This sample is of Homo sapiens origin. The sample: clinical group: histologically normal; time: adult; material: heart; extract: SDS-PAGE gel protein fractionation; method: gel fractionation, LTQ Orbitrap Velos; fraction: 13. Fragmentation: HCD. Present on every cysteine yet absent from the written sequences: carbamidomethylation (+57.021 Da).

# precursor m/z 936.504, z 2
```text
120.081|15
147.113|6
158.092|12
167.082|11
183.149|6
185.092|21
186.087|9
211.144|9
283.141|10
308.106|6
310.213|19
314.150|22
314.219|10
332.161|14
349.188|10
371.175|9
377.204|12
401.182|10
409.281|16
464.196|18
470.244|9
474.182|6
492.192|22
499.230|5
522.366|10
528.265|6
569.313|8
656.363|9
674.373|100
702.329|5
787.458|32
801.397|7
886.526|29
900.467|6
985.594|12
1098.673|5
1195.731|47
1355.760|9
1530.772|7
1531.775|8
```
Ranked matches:
1. NAPSFCPLVVLPSLTEK [secure, 99%]
PTMs: only the fixed ones | Chemical formula: C85H138N20O25S | Calculated mass: 1870.9863 Da | Matched intensity: 85% | Measured neutral mass: 1870.993 Da
What each peak is:
- 120.081: F immonium
- 147.113: y(1)
- 158.092: a(2)
- 167.082: internal PS-H2O
- 183.149: internal PL-CO
- 185.092: internal PS
- 186.087: b(2)
- 211.144: internal PL
- 283.141: b(3)
- 308.106: internal FC
- 310.213: internal PLV
- 314.150: internal PSF-H2O
- 332.161: internal PSF
- 371.175: internal CPL
- 377.204: y(3)
- 409.281: internal PLVV
- 470.244: internal CPLV
- 492.192: internal PSFC
- 499.230: b(5)-H2O
- 522.366: internal PLVVL
- 528.265: internal PSLTE
- 656.363: y(6)-H2O
- 674.373: y(6)
- 702.329: internal PSFCPL
- 787.458: y(7)
- 886.526: y(8)
- 985.594: y(9)
- 1098.673: y(10)
- 1195.731: y(11)
- 1355.760: y(12)